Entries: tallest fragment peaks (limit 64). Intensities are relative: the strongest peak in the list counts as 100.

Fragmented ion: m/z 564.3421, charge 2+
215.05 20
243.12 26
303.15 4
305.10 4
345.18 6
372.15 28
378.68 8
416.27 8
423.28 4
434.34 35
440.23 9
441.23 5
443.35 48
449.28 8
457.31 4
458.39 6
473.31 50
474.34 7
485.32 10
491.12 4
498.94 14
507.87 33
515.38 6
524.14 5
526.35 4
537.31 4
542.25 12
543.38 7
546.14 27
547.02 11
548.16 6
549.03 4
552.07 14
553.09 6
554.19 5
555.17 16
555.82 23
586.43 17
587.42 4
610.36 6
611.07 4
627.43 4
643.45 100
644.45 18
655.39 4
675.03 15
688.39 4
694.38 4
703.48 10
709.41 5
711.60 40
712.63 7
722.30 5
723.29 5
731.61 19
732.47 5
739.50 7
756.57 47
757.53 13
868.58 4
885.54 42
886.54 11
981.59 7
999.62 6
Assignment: LEELGLGLRK
P(correct): 0.99
Could also be: none found
PTMs: none
Theoretical neutral mass: 1126.6710 Da
Error: -1.2 ppm
Intensity explained: 66%
Cleavages seen: 9 of 9
Organism: Bacillus subtilis
Observed mass: 1126.670 Da
Fragment ions: {"303.15": "y2", "416.27": "y3", "473.31": "y4", "586.43": "y5", "643.45": "y6", "756.57": "y7", "885.54": "y8", "443.35": "y8²⁺", "507.87": "y9²⁺", "243.12": "b2", "372.15": "b3", "485.32": "b4", "542.25": "b5", "655.39": "b6", "981.59": "b9", "739.50": "y7-NH3", "868.58": "y8-NH3", "434.34": "y8-H2O²⁺", "498.94": "y9-H2O²⁺", "694.38": "b7-H2O", "215.05": "a2", "457.31": "a4", "555.17": "precursor-H2O²⁺", "474.34": "y4 M+1", "587.42": "y5 M+1", "644.45": "y6 M+1", "757.53": "y7 M+1", "886.54": "y8 M+1"}

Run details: Sample from Bacillus subtilis subsp. subtilis str. 168. The sample: strain: 168 trp+; material: cells (intracellular proteins); extract: Lys-C digest; method: LTQ Orbitrap Elite, CID. Fragmentation technique: CID. Fragment masses are of low resolution, good to about 0.5 m/z.